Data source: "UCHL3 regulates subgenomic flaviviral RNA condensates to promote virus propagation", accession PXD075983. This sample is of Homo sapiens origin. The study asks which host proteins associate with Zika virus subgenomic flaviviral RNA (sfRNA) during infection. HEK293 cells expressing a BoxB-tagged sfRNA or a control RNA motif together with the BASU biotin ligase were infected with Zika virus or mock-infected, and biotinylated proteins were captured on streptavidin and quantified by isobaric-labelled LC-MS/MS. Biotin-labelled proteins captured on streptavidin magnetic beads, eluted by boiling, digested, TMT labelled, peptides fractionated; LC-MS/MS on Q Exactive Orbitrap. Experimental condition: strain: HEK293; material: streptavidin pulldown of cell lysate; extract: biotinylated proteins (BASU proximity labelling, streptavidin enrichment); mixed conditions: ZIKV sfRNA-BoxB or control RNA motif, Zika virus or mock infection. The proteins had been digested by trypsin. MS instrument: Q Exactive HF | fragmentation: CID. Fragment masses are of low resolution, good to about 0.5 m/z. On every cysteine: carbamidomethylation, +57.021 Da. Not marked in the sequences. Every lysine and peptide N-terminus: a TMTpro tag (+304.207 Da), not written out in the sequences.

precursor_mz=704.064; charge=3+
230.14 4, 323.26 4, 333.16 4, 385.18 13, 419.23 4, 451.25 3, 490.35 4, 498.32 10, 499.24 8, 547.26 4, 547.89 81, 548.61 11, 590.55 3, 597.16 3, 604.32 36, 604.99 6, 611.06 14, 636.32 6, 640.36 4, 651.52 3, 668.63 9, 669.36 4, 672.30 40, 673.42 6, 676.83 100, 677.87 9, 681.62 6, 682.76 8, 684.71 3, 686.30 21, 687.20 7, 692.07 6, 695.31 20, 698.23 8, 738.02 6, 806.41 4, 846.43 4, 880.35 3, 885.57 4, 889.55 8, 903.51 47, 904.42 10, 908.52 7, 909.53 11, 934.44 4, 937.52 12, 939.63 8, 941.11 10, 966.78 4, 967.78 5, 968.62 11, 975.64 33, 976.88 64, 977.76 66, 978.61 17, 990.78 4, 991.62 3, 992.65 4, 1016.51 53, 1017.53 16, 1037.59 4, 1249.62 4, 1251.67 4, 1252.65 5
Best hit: NKQDLPGLSSESAR
Est. probability: 0.99
Other candidates: nothing close
Share of listed intensity explained: 34%
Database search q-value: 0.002
Source protein: Shugoshin 2 (SGO2, Q562F6)
Protein positions: 325-338
Taxon: Homo sapiens
Labelled peaks:
333.16 → y3
636.32 → y6
806.41 → y8
903.51 → y9
1016.51 → y10
846.43 → y13^2
419.23 → b1
490.35 → b3^2
547.89 → b4^2
604.32 → b5^2
681.62 → b7^2
738.02 → b8^2
889.55 → b11^2
968.62 → b13^2
698.23 → prec-H2O^3
904.42 → y9 M+1
1017.53 → y10 M+1